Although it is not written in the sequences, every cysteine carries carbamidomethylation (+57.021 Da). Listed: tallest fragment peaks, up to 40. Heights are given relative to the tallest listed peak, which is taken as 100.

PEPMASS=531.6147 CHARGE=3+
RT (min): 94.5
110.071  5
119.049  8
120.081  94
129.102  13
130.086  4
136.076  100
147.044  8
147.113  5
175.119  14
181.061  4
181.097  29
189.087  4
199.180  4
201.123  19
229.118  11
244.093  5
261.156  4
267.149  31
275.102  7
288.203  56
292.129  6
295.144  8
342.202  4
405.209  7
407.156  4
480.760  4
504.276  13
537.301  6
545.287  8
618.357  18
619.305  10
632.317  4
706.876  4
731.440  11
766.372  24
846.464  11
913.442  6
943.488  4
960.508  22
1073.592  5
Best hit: YQDLINDISKDIR
P(correct): 99%
PTMs: none; Theoretical neutral mass: 1591.8206 Da; Error: +1.1 ppm; Share of listed intensity explained: 52%; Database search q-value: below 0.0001; Protein match: IQ motif containing GTPase activating protein 2 (iqgap2, A0A8C4IQQ0); Protein positions: 1483-1495; Observed mass: 1591.822 Da; Order not shown by the fragments: Y1-Q2, S9-D11
Peak annotations: imm(Y) (136.08), y2 (288.20), y8 (960.51), internal IS (201.12), y5 (618.36), y1 (175.12), y7 (846.46), y6 (731.44), internal DL (229.12), b2-NH3 (275.10), b2 (292.13), y9 2+ (537.30), internal QD (244.09), y9 (1073.59), y8 2+ (480.76), b3 (407.16), y8-NH3 (943.49), y12-NH3 2+ (706.88), internal DLI (342.20)
Likely also present: FFFDVGSNK, 2+, precursor 530.76. Ions: y1 (147.11), y2 (261.16), b2 (295.14), y4 (405.21), y5 (504.28), y6 (619.31), y7 (766.37), y8 (913.44)

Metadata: Taxonomy: Dicentrarchus labrax. Conditions of this sample: material: liver; time: 85 days of feeding. The proteins had been digested by trypsin. For these measurements the instrument was Q Exactive.